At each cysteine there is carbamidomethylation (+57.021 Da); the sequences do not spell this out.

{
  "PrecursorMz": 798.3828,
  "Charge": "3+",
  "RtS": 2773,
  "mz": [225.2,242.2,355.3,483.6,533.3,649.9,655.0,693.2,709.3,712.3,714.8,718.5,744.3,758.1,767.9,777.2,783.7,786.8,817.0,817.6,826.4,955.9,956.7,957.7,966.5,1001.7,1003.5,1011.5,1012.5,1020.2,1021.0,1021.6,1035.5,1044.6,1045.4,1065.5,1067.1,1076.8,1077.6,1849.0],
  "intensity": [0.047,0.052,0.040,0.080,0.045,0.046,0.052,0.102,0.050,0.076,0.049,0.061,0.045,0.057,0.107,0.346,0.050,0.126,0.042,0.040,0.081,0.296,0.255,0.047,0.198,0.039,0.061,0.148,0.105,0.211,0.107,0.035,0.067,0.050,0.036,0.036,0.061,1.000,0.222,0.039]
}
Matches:
#1 LQIQCVVEDDKVGTDM(ox)LEER (confidence 0.99)
Modifications: oxidation on M16; Backbone bonds with an ion: 9 of 19; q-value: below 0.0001; Source protein: Elongation factor 1-beta (EEF1B2, A0A8P0TTN3); Location: 217-236; Order not fixed by the main ion series: L1-Q2, C5-V6, E8-D9, D10-K11, G13-D15, M16-R20
Labelled peaks:
ion	m/z
b2-NH3	225.2
b2	242.2
b3	355.3
y8^2	483.6
y9^2	533.3
y11^2	655.0
y5	693.2
b12^2	714.8
y13-H2O^2	767.9
y13^2	777.2
y14-H2O^2	817.6
y14^2	826.4
y16^2	955.9
y8	966.5
y17^2	1020.2
y9	1065.5
y18^2	1076.8

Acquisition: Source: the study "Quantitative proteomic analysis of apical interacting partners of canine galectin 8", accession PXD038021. Organism(s): Canis lupus familiaris. enzyme=trypsin. The measurements used LTQ Orbitrap Elite as the mass spectrometer and CID for fragmentation. Fragment m/z values are accurate only to about 0.5.